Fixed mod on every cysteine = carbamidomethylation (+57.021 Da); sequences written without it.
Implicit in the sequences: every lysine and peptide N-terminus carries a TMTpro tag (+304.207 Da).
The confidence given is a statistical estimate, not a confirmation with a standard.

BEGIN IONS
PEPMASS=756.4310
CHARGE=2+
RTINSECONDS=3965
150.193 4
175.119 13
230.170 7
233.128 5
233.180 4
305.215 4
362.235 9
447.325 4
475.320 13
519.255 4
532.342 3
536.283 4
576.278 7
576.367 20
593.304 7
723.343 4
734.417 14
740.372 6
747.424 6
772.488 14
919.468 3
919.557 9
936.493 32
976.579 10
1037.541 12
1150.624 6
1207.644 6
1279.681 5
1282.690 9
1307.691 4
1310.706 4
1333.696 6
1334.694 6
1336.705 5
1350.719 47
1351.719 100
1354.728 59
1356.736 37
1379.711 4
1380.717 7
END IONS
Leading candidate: GLTPVFGPYTR (prob. 99%)
Modified residues: only the fixed ones | Calculated mass: 1510.8469 Da | Precursor error: +0.4 ppm | Intensity explained: 36% | Protein match: Mesoderm-specific transcript protein (Mest, Q07646) | Residues: 216-226 | Observed mass: 1510.847 Da | Residues whose order the peaks leave open: P4-V5, P8-T10
Peaks accounted for: y1 175.119 | whole tag 305.215 | b1 362.235 | a2 447.325 | b2 475.320 | y4-NH3 519.255 | y4 536.283 | y5-NH3 576.278 | b3 576.367 | y5 593.304 | y6-NH3 723.343 | y6 740.372 | p-H2O^2 747.424 | b5 772.488 | y8-NH3 919.468 | b6 919.557 | y8 936.493 | b7 976.579 | y9 1037.541 | y10 1150.624

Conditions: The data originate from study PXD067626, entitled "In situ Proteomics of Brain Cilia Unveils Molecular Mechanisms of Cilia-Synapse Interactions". This sample is of Mus musculus origin. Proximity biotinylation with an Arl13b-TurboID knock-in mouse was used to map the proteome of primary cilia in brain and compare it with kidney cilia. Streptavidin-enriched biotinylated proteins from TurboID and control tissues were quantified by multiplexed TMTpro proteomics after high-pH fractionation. Experimental condition: extract: streptavidin-enriched biotinylated proteins; fraction: fraction 10. The protease here was trypsin. Fragmentation by HCD.